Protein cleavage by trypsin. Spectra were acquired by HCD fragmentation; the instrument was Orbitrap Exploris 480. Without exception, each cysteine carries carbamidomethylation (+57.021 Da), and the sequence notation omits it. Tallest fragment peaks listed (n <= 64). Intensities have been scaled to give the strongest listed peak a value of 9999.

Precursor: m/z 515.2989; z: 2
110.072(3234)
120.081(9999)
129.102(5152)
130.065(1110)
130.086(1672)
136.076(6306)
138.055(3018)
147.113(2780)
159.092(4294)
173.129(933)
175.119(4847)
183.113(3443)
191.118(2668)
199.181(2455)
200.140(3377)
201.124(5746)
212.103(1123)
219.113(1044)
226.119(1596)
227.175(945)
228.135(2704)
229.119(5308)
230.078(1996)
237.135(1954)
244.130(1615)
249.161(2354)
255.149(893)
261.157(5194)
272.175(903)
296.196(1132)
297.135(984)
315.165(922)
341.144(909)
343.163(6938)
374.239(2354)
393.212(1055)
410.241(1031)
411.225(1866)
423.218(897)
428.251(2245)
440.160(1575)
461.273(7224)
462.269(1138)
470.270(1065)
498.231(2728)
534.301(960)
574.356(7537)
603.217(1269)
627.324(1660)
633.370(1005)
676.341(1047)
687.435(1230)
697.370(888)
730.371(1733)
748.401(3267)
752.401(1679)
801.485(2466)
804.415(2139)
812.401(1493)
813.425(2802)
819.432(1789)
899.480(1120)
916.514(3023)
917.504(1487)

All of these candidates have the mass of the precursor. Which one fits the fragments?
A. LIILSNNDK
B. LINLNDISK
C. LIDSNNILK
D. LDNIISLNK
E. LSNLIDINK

Selected: D, LDNIISLNK. Matches (b and y ions) = 3 for A, 3 for B, 3 for C, 10 for D and 7 for E.

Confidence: 99%
Assigned peaks: y5 at 574.36; y4 at 461.27; b3 at 343.16; a2 at 201.12; b2 at 229.12; y2 at 261.16; y1-H2O at 129.10; y8 at 916.51; y1 at 147.11; y7 at 801.49; y3 at 374.24; NIIS internal at 428.25; y1-NH3 at 130.09; y2-NH3 at 244.13; y6 at 687.44; y8-NH3 at 899.48; a3 at 315.17